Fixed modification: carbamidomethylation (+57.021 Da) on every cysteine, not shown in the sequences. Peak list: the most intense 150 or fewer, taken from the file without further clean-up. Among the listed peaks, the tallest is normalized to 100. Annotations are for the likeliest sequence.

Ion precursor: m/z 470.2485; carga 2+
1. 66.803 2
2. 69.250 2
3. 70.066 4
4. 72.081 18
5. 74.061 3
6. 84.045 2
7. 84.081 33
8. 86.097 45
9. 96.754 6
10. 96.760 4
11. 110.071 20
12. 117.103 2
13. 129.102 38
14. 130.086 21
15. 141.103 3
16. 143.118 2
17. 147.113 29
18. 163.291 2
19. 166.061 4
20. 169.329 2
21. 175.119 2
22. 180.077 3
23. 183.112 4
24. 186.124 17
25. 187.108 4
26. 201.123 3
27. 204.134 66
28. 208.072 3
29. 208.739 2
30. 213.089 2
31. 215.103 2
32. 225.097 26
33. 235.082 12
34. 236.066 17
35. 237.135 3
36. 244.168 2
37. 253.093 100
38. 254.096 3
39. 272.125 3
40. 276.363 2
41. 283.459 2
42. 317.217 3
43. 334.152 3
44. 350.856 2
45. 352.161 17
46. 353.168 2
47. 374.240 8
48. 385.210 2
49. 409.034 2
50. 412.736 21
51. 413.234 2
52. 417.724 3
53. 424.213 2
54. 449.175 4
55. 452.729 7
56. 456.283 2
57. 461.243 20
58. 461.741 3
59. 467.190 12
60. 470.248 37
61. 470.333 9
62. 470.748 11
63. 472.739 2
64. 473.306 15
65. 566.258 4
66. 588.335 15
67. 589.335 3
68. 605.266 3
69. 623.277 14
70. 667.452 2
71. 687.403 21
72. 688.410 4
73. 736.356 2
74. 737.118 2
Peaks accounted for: 147.113 is y1 +K, 204.134 is y2 +G, 317.217 is y3 +I, 374.240 is y4 +G, 473.306 is y5 +V, 588.335 is y6 +D, 687.403 is y7 +V, 412.736 is y8++ +H, 253.093 is b2 +DH, 352.161 is b3 +V, 467.190 is b4 +D, 566.258 is b5 +V, 623.277 is b6 +G, 736.356 is b7 +I, 129.102 is y1-H2O, 130.086 is y1-NH3, 186.124 is y2-H2O, 187.108 is y2-NH3, 456.283 is y5-NH3, 235.082 is b2-H2O, 334.152 is b3-H2O, 449.175 is b4-H2O, 605.266 is b6-H2O, 225.097 is a2, 461.243 is prec-H2O++, 470.248 is prec++, 215.103 is internal-VD, 237.135 is internal-HV, 272.125 is internal-DVG, 385.210 is internal-DVGI, 72.081 is V immonium, 84.081 is K-NH3 immonium, 86.097 is L/I immonium, 110.071 is H immonium, 254.096 is b2 13C, 353.168 is b3 13C, 413.234 is y8++ 13C, 461.741 is prec-H2O++ 13C, 470.748 is prec++ 13C, 589.335 is y6 13C, 688.410 is y7 13C
Proposed peptides:
  DHVDVGIGK | 99%
Formula: C40H66N12O14
Calculated monoisotopic mass: 938.4821 Da
Precursor error: +0.3 ppm
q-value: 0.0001
From protein: Metallo-beta-lactamase domain-containing protein (TRIADDRAFT_37642, B3RTI2)
Measured neutral mass: 938.482 Da

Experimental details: The analysed material came from Trichoplax sp. H2. Recorded for this sample: material: whole animals. The digest was prepared with trypsin. Spectra from Q Exactive, fragmentation method HCD.